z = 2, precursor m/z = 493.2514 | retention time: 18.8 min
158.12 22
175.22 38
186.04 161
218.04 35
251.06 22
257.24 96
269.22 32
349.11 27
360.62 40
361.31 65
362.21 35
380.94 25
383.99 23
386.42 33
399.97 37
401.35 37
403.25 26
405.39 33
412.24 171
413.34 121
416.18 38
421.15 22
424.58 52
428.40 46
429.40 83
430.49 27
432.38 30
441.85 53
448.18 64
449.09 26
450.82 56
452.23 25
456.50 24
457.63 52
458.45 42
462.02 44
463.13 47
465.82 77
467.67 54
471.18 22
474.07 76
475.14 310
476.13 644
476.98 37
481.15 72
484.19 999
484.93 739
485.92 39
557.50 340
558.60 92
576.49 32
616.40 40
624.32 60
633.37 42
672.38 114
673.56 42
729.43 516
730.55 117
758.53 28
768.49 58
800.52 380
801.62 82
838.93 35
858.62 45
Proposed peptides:
- ANAGDPEIAK 99%
Calculated mass: 984.4876 Da; Precursor error: +0.6 ppm; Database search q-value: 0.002; Protein match: D-3-phosphoglycerate dehydrogenase (SAMN02745229_00406, A0A1M5SUT6); Location: 110-119; Taxon: Butyrivibrio fibrisolvens; Measured neutral mass: 984.488 Da
Peaks accounted for:
m/z 158.12: a2
m/z 186.04: b2
m/z 257.24: b3
m/z 412.24: b5-17
m/z 429.40: b5
m/z 430.49: b5 13C
m/z 484.19: parent-18(2+)
m/z 557.50: y5
m/z 558.60: y5 13C
m/z 672.38: y6
m/z 673.56: y6 13C
m/z 729.43: y7
m/z 730.55: y7 13C
m/z 768.49: b8
m/z 800.52: y8
m/z 801.62: y8 13C

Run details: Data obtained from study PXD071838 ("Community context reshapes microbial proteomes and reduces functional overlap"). Seven gut bacterial species were grown in YCFA medium with wheat straw fiber or fructose as single cultures, pairwise cultures and four-member consortia to test how community partners reshape each species' proteome. Cell pellets and culture supernatants were profiled by GeLC-MS/MS or fractionated shotgun proteomics. For digestion, trypsin was used. Note that fragmentation was by CID. Fragment masses are of low resolution, good to about 0.5 m/z.